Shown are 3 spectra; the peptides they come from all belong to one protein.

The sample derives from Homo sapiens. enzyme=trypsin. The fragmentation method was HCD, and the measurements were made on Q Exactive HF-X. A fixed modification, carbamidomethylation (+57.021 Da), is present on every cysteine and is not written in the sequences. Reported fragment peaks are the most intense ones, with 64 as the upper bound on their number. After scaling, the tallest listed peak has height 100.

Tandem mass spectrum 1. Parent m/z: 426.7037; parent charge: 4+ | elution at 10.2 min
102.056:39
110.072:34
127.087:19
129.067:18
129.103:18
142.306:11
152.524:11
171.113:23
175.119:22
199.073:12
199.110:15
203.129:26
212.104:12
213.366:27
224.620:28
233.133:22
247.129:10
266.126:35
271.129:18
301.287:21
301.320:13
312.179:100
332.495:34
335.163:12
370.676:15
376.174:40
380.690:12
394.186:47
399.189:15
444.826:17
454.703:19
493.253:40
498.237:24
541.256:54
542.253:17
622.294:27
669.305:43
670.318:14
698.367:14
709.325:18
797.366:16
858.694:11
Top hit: HQQVESPTGAGAGGDHR 0.99
Peak identities: y2 312.18 | y5 541.26 | b3 394.19 | y7 669.31 | b3-H2O 376.17 | b4 493.25 | immonium E 102.06 | b2 266.13 | y11^3 332.50 | immonium H 110.07 | b5 622.29 | y11^2 498.24 | internal-PT-CO 171.11 | y1 175.12 | y5^2 271.13 | internal-GA 129.07 | b6 709.33 | y9 797.37 | y8^2 370.68 | internal-PT 199.11 | y9^2 399.19 | y7^2 335.16 | b4^2 247.13

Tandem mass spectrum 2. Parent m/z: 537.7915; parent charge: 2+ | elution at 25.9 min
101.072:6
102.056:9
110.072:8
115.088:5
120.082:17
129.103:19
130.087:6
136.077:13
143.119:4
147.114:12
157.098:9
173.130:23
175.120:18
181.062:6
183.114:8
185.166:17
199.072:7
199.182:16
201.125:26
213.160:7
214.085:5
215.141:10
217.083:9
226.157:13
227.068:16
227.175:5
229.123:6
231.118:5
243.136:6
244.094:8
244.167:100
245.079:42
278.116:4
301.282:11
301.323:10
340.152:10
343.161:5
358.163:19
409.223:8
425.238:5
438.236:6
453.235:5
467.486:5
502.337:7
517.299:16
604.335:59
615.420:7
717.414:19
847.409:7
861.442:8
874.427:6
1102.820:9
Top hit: EDLLSSSVPK 0.99
Peak identities: y2 244.17 | y6 604.34 | b2 245.08 | internal-LS 201.13 | internal-LS-CO 173.13 | b3 358.16 | y7 717.41 | y1-H2O 129.10 | y5 517.30 | b2-H2O 227.07 | internal-LL-CO 199.18 | y2-H2O 226.16 | y1 147.11 | b3-H2O 340.15 | a1 102.06 | a2 217.08 | internal-LS-H2O 183.11 | y1-NH3 130.09 | internal-LL 227.18 | b4-H2O 453.24

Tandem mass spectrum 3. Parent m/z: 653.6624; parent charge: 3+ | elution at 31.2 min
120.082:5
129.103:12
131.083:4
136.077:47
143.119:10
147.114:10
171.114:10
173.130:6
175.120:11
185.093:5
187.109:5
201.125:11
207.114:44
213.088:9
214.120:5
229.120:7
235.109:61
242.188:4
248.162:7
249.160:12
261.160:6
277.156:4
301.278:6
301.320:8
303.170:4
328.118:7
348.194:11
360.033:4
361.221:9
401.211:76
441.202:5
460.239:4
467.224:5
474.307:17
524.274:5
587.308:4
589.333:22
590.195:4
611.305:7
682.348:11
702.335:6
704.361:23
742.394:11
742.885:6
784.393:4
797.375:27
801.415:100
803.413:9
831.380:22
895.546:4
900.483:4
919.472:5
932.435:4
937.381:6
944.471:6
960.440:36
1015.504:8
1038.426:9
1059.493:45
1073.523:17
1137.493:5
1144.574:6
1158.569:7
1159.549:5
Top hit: KISEEDELDVPDDISVR 0.99
Peak identities: y7 801.42 | y7^2 401.21 | b9 1059.49 | y6 704.36 | y5 589.33 | b7 831.38 | y4 474.31 | y1 175.12 | internal-IS 201.13 | y3 361.22 | internal-PD 213.09 | y9 1015.50 | internal-PDD 328.12 | internal-LD 229.12 | b10 1158.57 | b8 944.47 | b6 702.34 | internal-IS-CO 173.13 | internal-PD-CO 185.09 | internal-PDDI 441.20 | internal-SV 187.11 | b2 242.19 | y8 900.48 | y7-NH3 784.39 | b5 587.31
Likely interfering peptide: YALYDASFETK, charge 2, m/z 654.32; its peaks: y1 147.11 | b2 235.11 | y2 248.16 | b3 348.19 | y4 524.27 | y5 611.31 | y6 682.35 | y7 797.38 | y8 960.44 | y9 1073.52

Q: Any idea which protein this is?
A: Fibronectin type III domain-containing protein 1 (FNDC1, Q4ZHG4).